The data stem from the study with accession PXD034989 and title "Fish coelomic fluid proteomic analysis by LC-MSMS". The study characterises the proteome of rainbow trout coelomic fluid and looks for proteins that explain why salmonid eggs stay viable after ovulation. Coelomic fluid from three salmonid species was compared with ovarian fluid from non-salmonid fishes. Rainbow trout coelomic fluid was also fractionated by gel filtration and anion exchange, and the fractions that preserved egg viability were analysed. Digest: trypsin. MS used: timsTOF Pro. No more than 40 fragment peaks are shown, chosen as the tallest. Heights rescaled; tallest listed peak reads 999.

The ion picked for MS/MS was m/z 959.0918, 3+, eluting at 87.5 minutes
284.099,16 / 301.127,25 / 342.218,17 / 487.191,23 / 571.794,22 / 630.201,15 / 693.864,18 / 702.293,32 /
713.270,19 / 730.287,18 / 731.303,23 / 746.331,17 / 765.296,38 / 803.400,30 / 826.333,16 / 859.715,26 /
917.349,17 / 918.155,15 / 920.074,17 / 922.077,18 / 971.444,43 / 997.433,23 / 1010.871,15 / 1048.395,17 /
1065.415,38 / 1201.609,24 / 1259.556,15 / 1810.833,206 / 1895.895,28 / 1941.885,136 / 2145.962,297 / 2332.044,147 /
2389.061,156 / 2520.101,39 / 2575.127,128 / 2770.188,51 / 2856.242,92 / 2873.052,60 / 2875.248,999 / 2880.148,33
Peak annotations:
| m/z | ion |
|---|---|
| 997.433 | y8 |
| 1810.833 | y16 |
| 1941.885 | y17 |
| 971.444 | y17++ |
| 2145.962 | y19 |
| 2332.044 | y20 |
| 2389.061 | y21 |
| 1259.556 | y22++ |
| 2575.127 | y23 |
| 301.127 | b2 |
| 487.191 | b4 |
| 730.287 | b6 |
| 1065.415 | b9 |
| 284.099 | b2-NH3 |
| 713.270 | b6-NH3 |
| 917.349 | b8-NH3 |
| 1048.395 | b9-NH3 |
| 702.293 | a6 |
| 2875.248 | precursor |
Candidates, best first:
1. NWGEGWGFMPNGDALVFVDNHDNQR, 0.90
Calculated monoisotopic mass: 2874.2569 Da
Precursor mass error: -1.1 ppm
Explained intensity: 79%
Protein match: Alpha-amylase (amy2a, A0A8C9YQW6)
Residues: 311-335
Precursor neutral mass: 2874.254 Da
Order not shown by the fragments: N1-W2, G7-F8, P10-F17, V18-R25